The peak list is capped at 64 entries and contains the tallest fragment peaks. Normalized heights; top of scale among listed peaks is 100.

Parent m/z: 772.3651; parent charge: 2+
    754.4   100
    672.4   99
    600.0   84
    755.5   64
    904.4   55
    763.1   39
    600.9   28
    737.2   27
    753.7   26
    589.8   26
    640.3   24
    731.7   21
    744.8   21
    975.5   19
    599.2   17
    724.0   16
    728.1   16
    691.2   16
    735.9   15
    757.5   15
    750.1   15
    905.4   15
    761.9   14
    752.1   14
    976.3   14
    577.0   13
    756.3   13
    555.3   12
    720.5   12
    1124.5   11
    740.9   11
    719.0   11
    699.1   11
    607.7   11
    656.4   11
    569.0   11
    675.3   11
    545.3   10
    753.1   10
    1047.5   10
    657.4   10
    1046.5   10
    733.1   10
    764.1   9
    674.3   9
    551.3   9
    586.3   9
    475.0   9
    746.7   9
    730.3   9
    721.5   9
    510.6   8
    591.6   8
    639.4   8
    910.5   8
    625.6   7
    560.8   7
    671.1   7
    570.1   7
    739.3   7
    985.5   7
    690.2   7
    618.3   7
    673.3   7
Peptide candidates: {"AEPEAAAPAEETTTR": "99%"}
Mods: none
Formula: C63H102N18O27
Error: -0.3 ppm
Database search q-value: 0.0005
Peak identities:
551.3: b(6)-H2O+
640.3: b(7)+
672.4: y(13)++
737.2: b(8)+
763.1: p-H2O++
904.4: y(8)+
905.4: y(8)+ M+1
975.5: y(9)+
976.3: y(9)+ M+1
1046.5: y(10)+

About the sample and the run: The proteins were cleaved with trypsin. Ion dissociation was performed by CID. Fragment masses are of low resolution, good to about 0.5 m/z.